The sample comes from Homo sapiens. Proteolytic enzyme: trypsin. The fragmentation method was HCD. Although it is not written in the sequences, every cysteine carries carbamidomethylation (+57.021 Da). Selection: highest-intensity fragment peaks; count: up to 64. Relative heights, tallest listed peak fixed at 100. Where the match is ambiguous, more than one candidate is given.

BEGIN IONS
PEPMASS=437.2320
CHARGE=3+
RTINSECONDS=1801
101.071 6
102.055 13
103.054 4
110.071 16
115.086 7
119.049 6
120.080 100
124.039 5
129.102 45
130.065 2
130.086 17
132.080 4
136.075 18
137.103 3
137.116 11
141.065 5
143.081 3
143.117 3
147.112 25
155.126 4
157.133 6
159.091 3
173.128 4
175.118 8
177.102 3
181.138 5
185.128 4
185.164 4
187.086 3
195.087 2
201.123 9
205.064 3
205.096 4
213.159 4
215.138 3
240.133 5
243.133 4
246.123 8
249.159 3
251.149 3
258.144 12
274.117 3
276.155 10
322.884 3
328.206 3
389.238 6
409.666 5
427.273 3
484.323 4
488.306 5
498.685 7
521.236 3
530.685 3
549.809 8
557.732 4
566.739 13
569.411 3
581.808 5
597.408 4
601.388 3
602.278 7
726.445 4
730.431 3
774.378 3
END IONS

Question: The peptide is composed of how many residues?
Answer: The peptide has 11 residues.

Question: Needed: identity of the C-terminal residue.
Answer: K, lysine.

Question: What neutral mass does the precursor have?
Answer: 1308.674 Da, from (m/z − 1.00728) × 3.

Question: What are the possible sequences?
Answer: FGM(+15.99)NDKIVIEK
Probability correct: 0.99
Other contenders: n/a

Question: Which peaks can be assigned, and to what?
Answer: E immonium = 102.055; F immonium = 120.080; y1-H2O = 129.102; y1-NH3 = 130.086; y1 = 147.112; a2 = 177.102; b2-H2O = 187.086; b2 = 205.096; y2-H2O = 258.144; y2 = 276.155; y3 = 389.238; y4 = 488.306; y10-CH4SO^2 = 549.809; y10^2 = 581.808; y5 = 601.388

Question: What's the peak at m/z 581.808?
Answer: The peak at m/z 581.808 comes from y10^2, that is, the last 10 residues (GMNDKIVIEK), charge 2+.